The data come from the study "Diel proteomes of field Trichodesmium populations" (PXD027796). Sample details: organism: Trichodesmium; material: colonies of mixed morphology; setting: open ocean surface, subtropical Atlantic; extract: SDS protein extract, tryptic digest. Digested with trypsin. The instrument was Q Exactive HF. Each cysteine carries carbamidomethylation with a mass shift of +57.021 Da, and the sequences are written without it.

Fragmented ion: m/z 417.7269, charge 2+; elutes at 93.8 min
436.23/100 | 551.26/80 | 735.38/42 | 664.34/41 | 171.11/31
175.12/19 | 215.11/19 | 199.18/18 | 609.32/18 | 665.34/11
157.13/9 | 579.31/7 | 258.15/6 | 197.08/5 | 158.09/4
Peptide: VALDGGFR 0.98
Modified residues: none | Elemental formula: C37H59N11O11 | Calculated mass: 833.4396 Da | Explained intensity: 77% | Residues the ladder does not order: G5-F7
Peak annotations: 158.09: y1-NH3, 171.11: b2, 175.12: y1, 436.23: y4, 551.26: y5, 664.34: y6, 735.38: y7